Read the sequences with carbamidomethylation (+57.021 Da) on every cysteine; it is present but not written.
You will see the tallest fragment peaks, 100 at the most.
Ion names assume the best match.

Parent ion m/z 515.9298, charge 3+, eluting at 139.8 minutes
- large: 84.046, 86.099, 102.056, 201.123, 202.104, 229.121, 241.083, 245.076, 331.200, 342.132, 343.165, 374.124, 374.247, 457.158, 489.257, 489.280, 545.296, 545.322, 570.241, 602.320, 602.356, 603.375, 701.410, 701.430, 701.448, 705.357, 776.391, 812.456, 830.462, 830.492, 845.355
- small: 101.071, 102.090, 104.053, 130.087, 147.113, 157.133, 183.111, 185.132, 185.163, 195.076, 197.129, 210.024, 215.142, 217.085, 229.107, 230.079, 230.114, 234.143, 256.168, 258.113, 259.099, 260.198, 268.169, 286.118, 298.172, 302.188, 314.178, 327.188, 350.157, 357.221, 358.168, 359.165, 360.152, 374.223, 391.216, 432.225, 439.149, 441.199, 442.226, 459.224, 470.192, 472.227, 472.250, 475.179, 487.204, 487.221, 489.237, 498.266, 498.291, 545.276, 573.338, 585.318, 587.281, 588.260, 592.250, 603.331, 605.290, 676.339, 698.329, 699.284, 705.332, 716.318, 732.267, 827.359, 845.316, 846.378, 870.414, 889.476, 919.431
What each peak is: [(147.11, "y1"), (260.20, "y2"), (374.25, "y3"), (489.26, "y4"), (602.36, "y5"), (701.41, "y6"), (830.46, "y7"), (229.12, "b2"), (358.17, "b3"), (487.20, "b4"), (588.26, "b5"), (716.32, "b6"), (845.36, "b7"), (130.09, "y1-NH3"), (357.22, "y3-NH3"), (472.25, "y4-NH3"), (585.32, "y5-NH3"), (812.46, "y7-H2O"), (570.24, "b5-H2O"), (699.28, "b6-NH3"), (827.36, "b7-H2O"), (201.12, "a2"), (343.17, "LDN internal"), (374.12, "DEE internal"), (442.23, "VLDN internal"), (84.05, "E-H2O immonium"), (86.10, "L/I immonium"), (101.07, "Q immonium"), (102.06, "E immonium")]
Candidates, best first:
1) IDEETQEVLDNLK, firm
Formula: C65H108N16O27; Precursor error: +6.8 ppm; Intensity explained: 42%; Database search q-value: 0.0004; Precursor neutral mass: 1544.768 Da; Residues whose order the peaks leave open: I1-D2

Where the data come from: Taxon: Xenopus laevis. For digestion, trypsin was used.